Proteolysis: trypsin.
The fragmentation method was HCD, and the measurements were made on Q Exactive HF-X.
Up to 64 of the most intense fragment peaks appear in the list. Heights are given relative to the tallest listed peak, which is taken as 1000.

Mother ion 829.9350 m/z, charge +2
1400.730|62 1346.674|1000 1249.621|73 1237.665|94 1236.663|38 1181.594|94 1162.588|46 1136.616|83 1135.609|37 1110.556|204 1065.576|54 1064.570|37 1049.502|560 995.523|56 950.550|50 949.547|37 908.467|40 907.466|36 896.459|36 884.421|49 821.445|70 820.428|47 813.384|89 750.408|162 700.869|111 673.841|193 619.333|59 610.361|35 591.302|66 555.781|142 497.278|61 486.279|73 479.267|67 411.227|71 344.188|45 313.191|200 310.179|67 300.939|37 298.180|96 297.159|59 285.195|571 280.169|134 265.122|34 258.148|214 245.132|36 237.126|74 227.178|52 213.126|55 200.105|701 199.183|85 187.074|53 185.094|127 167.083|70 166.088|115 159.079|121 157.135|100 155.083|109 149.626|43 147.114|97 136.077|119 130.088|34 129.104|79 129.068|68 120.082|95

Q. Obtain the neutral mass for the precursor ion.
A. Neutral mass = 2 × (m/z − 1.00728) = 1657.855 Da.

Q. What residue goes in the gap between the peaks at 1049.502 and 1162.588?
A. With a residue mass of 113.084, leucine or isoleucine (L/I) matches the gap of 113.086.

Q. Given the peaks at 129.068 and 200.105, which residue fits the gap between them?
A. It works out to 71.037, which fits alanine (A) (residue mass 71.037).

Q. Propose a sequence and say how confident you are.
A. AGAIPSIPTRDEVDAF [0.99]

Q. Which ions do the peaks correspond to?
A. immonium F 120.082, b2+ 129.068, DA-CO internal 159.079, y1+ 166.088, PS-H2O internal 167.083, PS internal 185.094, DA internal 187.074, b3+ 200.105, y2+ 237.126, IPS-H2O internal 280.169, a4+ 285.195, IPS internal 298.180, b4+ 313.191, b6-H2O+ 479.267, b6+ 497.278, b7+ 610.361, y12++ 673.841, y9+ 1049.502, y10+ 1162.588, y11+ 1249.621, y12+ 1346.674

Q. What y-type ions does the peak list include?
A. y1, y2, y9, y10, y11 and y12.

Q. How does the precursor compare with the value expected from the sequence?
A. The deviation from the calculated m/z of 829.9229 is +14.6 ppm.

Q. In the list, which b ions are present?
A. b2, b3, b4, b6 and b7.